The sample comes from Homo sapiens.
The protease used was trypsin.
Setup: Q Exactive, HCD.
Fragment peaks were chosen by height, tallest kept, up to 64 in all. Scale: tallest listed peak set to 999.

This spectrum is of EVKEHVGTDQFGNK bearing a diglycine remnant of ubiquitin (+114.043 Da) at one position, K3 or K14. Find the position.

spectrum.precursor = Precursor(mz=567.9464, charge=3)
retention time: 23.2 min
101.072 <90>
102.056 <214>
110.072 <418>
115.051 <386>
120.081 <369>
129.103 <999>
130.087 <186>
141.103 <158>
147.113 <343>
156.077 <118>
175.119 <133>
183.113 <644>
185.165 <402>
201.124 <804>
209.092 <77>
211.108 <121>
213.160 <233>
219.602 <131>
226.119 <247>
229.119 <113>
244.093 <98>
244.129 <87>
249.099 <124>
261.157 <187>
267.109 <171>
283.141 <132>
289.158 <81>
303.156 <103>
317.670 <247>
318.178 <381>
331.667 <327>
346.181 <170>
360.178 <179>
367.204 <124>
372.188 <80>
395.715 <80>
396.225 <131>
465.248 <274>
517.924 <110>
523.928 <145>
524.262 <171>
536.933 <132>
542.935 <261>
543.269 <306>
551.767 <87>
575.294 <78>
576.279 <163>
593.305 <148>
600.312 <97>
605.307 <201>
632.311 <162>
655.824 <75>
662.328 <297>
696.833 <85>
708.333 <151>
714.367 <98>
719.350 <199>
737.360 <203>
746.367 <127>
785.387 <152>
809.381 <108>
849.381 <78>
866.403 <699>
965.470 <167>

Judged by y1 at 147.113, y3 at 318.178 and y8 at 866.403, the fit is to K3 and not to K14. Result: site K3, EVK(gg)EHVGTDQFGNK.

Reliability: 99%
Matched peaks: Q immonium 101.07; a1 102.06; H immonium 110.07; F immonium 120.08; y1-H2O 129.10; y1-NH3 130.09; y1 147.11; a2 201.12; b2-H2O 211.11; b2 229.12; internal-DQ 244.09; y2-NH3 244.13; internal-EH-H2O 249.10; y2 261.16; internal-EH 267.11; y3 318.18; b5-H2O 2+ 360.18; internal-K(gg)E 372.19; y4 465.25; y10 2+ 551.77; y5-NH3 576.28; y5 593.31; y6 708.33; b5-H2O 719.35; b5 737.36; y7 809.38; y8-NH3 849.38; y8 866.40; y9 965.47